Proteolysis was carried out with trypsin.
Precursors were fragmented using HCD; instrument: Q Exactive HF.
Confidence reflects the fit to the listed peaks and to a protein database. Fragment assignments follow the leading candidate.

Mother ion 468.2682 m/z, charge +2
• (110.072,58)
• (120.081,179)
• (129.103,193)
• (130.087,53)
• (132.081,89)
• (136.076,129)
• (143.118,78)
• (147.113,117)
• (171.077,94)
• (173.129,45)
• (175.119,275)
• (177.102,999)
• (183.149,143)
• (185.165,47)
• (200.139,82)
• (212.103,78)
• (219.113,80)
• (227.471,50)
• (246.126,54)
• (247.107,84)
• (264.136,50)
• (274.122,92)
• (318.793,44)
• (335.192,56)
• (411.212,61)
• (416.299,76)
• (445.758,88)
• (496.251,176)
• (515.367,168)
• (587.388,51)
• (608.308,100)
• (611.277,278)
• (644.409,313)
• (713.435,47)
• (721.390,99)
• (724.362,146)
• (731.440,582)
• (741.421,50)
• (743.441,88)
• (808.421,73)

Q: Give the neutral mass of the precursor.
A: 934.522 Da, found by subtracting 1.00728 from the m/z and multiplying the difference by 2.

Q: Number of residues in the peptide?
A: Number of residues: 7.

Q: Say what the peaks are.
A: 120.081 = immonium F, 175.119 = y1, 177.102 = a1, 264.136 = a2, 274.122 = b2-18, 416.299 = y3, 515.367 = y4, 644.409 = y5, 713.435 = y6-18, 731.440 = y6

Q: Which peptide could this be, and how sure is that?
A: (cam)-FSEVLKR, strong

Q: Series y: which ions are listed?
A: y1, y3, y4, y5 and y6.

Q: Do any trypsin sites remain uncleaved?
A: It contains 1, located after K6.

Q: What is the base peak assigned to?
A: The ion observed at m/z 177.102 is a1. It represents the first residue (F), charge 1+, minus CO.